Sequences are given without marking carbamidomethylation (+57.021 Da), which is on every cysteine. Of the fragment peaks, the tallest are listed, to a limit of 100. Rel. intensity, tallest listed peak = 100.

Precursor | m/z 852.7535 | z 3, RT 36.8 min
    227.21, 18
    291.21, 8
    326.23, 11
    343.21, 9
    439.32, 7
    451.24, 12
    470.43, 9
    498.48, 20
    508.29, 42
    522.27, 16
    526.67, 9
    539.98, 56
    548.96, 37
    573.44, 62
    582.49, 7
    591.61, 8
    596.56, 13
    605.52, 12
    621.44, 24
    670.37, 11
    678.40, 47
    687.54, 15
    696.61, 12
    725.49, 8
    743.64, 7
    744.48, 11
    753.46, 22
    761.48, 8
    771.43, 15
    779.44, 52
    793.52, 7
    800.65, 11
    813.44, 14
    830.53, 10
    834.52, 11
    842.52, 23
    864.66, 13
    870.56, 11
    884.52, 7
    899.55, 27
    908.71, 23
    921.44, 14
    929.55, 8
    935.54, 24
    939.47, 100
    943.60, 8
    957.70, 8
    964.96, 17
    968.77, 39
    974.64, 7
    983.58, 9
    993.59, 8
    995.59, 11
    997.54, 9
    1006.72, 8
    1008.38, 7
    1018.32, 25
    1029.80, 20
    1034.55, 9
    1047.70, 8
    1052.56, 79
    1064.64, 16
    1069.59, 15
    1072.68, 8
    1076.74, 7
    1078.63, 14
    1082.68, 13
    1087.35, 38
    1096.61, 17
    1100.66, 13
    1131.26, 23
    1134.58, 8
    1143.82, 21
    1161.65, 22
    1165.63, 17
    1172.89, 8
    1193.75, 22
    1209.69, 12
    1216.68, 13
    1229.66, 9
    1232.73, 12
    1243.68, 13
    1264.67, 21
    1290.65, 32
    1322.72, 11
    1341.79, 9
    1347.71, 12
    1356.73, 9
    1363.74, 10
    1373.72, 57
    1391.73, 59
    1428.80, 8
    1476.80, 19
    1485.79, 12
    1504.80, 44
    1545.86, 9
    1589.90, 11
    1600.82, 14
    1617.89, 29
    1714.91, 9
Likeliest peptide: (-17.03)-QALPEVGRTPEETLLCTGIGCSGK
Match probability: 0.99
Lower-ranked matches: none
PTMs: cyclisation to pyroglutamate on the N-terminus
Monoisotopic mass: 2555.2360 Da
Intensity explained: 46%
Bonds covered: 14 of 23
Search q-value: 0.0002
Observed mass: 2555.239 Da
Order not fixed by the main ion series: Q1-L3, V6-R8, P10-E11, T17-I19, S22-K24
Peak labels: 939.47 -> y9 | 1052.56 -> y10 | 1391.73 -> b13 | 1373.72 -> b13-H2O | 779.44 -> y8 | 678.40 -> y7 or b7 | 1504.80 -> b14 | 508.29 -> y5 | 968.77 -> y18^2 or b18^2 | 1290.65 -> b12 | 1617.89 -> b15 | 1018.32 -> y19^2 | 621.44 -> y6 or b6 | 935.54 -> b9 | 1131.26 -> y21^2 | 1161.65 -> b11 | 1165.63 -> y11 | 522.27 -> b5 | 687.54 -> b13-H2O^2 | 921.44 -> y9-H2O | 1082.68 -> y20^2 | 696.61 -> b13^2 | 451.24 -> y4 | 834.52 -> b8 | 800.65 -> b15-H2O^2 | 470.43 -> y9^2 | 1034.55 -> y10-H2O | 291.21 -> y3 | 761.48 -> y8-H2O

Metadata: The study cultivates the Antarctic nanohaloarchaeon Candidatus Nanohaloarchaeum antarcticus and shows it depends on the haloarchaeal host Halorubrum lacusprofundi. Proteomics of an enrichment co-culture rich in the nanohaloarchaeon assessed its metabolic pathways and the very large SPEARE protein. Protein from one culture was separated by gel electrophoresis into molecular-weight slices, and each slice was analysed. Sample details: run type: fraction series; organism: Candidatus Nanohaloarchaeum antarcticus with Halorubrum lacusprofundi (enrichment co-culture); material: cells (whole cell protein extract); extract: SDS-PAGE gel slice, in-gel trypsin digest; fraction: gel slice below 52 kDa. Proteins were digested with trypsin. The mass spectrometer used for acquisition was Orbitrap Fusion Lumos. Fragment tolerance: 0.5 m/z.